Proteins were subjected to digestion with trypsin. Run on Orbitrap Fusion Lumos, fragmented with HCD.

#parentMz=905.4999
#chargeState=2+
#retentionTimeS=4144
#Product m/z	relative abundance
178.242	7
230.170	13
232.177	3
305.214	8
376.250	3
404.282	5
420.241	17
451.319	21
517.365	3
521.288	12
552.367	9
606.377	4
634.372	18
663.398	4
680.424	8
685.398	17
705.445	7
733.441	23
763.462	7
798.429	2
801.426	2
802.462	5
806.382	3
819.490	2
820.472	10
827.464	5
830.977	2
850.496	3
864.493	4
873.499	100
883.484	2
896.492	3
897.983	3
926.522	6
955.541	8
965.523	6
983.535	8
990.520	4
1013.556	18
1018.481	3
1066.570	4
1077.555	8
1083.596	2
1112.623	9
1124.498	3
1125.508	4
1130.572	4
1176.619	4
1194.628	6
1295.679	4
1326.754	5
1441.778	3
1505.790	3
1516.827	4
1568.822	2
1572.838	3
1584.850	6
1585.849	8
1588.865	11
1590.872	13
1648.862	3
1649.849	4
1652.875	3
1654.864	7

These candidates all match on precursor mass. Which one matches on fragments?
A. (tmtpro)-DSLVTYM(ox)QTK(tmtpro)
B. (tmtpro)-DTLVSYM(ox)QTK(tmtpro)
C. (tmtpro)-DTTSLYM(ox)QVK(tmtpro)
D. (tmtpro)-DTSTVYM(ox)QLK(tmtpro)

Answer: B, (tmtpro)-DTLVSYM(ox)QTK(tmtpro).

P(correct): 99%
Fragment ions:
y1: 451.32
y2: 552.37
y3: 680.42
y4: 827.46
y5: 990.52
y6: 1077.56
y7: 1176.62
b1: 420.24
b2: 521.29
b3: 634.37
b4: 733.44
b5: 820.47
b6: 983.54
b7: 1130.57
y3-NH3: 663.40
y4-CH4SO: 763.46
y5-CH4SO: 926.52
y6-CH4SO: 1013.56
y7-CH4SO: 1112.62
y9-CH4SO: 1326.75
b5-H2O: 802.46
b6-H2O: 965.52
b7-CH4SO: 1066.57
b8-CH4SO: 1194.63
b9-CH4SO: 1295.68
a3: 606.38
a4: 705.45
a6: 955.54
prec-CH4SO^2: 873.50
prec-H2O^2: 896.49
intact tag: 305.21